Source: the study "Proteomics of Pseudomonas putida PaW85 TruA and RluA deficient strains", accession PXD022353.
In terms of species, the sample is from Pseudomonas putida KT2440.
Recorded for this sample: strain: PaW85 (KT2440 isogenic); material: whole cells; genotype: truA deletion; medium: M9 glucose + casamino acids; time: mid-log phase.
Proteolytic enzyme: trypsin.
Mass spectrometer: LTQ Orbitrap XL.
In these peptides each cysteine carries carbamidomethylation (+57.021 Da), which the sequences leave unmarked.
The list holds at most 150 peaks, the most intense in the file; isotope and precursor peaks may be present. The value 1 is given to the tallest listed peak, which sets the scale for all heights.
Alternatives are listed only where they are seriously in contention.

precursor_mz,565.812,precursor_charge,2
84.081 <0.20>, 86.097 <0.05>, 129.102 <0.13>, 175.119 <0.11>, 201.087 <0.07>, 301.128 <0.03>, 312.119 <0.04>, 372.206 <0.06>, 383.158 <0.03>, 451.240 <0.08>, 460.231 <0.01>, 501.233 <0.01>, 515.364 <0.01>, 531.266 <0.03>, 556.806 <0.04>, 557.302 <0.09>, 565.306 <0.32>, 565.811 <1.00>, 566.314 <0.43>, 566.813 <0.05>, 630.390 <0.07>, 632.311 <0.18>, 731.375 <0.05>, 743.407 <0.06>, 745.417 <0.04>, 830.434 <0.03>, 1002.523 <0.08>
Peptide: KGAEN(deam)DLVKR
Reliability: almost certain
Alternatives: -
PTMs: deamidation on N5; Elemental formula: C47H83N15O17; Share of listed intensity explained: 66%; Cleavages seen: 5 of 9; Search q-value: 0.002; Taxon: Pseudomonas putida; Observed mass: 1129.609 Da; Order taken from the database: G2-E4, L7-K9
Peak identities: 175.12 = y1+, 515.36 = y4+, 630.39 = y5+, 745.42 = y6+, 1002.52 = y9+, 501.23 = b5+, 556.81 = p-H2O++, 557.30 = p-NH3++, 565.81 = p++, 84.08 = Imm-K-NH3, 86.10 = Imm-L/I, 566.31 = p++ M+1, 566.81 = p++ M+2